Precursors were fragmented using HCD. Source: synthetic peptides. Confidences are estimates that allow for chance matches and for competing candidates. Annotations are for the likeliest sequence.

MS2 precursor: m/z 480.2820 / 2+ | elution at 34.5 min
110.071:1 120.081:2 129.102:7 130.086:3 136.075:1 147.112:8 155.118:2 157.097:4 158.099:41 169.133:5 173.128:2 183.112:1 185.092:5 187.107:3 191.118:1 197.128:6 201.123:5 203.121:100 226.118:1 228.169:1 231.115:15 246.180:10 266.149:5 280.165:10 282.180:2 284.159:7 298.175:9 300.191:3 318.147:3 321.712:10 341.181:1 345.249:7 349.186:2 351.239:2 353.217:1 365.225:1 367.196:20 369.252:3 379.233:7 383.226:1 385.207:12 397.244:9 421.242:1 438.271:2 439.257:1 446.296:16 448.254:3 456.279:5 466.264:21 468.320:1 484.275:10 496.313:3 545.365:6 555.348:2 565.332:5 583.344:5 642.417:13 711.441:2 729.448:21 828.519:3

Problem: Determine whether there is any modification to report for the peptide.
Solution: None.

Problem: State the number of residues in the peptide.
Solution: Its length is 9 residues.

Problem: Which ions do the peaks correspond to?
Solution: a(2) at 203.12, y(7) at 729.45, y(4) at 446.30, b(2) at 231.12, y(6) at 642.42, int SPVT at 385.21, int PVT-18 at 280.17, y(6)^2 at 321.71, y(2) at 246.18, int PVT at 298.18, int PVTV at 397.24, y(1) at 147.11, y(1)-18 at 129.10, int VSP at 284.16, y(3) at 345.25, int PV at 197.13, y(5) at 545.37, int VT at 201.12, int PV-28 at 169.13, int VSP-18 at 266.15, int SP at 185.09, int SP-28 at 157.10, y(8) at 828.52, y(1)-17 at 130.09, b(3) at 318.15, int VS at 187.11, int PVTVV at 496.31, int VTV at 300.19, int VTV-18 at 282.18, int VT-28 at 173.13, y(7)-18 at 711.44, y(7)^2 at 365.23, y(2)-18 at 228.17, int VT-18 at 183.11, int VSPV at 383.23

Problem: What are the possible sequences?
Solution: MVSPVTVVK, 99%